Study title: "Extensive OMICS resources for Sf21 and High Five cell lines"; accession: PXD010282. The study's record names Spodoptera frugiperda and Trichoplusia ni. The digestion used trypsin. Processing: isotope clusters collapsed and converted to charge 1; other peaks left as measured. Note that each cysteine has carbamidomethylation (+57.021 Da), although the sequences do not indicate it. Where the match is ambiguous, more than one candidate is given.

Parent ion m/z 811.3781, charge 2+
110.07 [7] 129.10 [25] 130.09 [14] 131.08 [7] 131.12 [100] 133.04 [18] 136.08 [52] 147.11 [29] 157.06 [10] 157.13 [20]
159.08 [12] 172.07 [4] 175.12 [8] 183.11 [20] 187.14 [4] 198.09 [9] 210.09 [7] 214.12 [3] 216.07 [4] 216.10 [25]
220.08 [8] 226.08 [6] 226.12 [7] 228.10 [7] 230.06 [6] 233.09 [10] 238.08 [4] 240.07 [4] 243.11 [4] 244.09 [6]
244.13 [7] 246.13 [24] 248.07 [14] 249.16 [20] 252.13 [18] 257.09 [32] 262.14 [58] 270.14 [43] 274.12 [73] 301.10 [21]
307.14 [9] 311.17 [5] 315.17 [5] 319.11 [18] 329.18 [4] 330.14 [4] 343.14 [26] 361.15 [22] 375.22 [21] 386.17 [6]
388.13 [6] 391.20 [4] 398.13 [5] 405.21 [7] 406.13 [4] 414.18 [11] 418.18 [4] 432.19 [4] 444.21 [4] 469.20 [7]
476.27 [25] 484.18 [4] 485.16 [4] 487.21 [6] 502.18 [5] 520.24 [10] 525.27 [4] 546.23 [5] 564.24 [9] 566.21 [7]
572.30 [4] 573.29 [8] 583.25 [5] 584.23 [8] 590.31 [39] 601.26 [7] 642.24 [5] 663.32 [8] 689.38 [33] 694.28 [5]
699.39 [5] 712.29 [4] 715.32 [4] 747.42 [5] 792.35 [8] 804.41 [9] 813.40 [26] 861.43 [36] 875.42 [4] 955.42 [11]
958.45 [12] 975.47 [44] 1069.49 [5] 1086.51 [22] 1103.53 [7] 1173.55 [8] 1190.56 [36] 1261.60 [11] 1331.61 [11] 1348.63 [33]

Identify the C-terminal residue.
K, that is, lysine.

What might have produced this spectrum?
LCSASQNGDVNTIDK (very high, 99%)

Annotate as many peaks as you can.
[(147.11, "y1"), (262.14, "y2"), (375.22, "y3"), (476.27, "y4"), (590.31, "y5"), (689.38, "y6"), (804.41, "y7"), (861.43, "y8"), (975.47, "y9"), (1103.53, "y10"), (1190.56, "y11"), (1261.60, "y12"), (1348.63, "y13"), (274.12, "b2"), (361.15, "b3"), (432.19, "b4"), (129.10, "y1-H2O"), (130.09, "y1-NH3"), (244.13, "y2-H2O"), (572.30, "y5-H2O"), (573.29, "y5-NH3"), (958.45, "y9-NH3"), (1086.51, "y10-NH3"), (1173.55, "y11-NH3"), (1331.61, "y13-NH3"), (343.14, "b3-H2O"), (414.18, "b4-H2O"), (246.13, "a2"), (131.08, "internal SA-CO"), (159.08, "internal SA"), (172.07, "internal NG"), (198.09, "internal SQ-H2O"), (214.12, "internal VN"), (216.10, "internal SQ"), (220.08, "internal CS-CO"), (230.06, "internal CS-H2O"), (243.11, "internal QN"), (248.07, "internal CS"), (301.10, "internal CSA-H2O"), (315.17, "internal VNT"), (319.11, "internal CSA"), (330.14, "internal SQN"), (386.17, "internal NGDV"), (444.21, "internal NTID"), (133.04, "imm(C(cam))")]

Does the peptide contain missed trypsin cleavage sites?
Missed sites: 0.

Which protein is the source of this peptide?
SFRICE_002659 (SFRICE_002659, A0A2H1W5M2, Spodoptera frugiperda), residues 307 to 321; the same sequence is also encoded elsewhere (other genes: 1).

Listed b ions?
b2, b3 and b4.

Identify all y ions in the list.
y1, y2, y3, y4, y5, y6, y7, y8, y9, y10, y11, y12 and y13.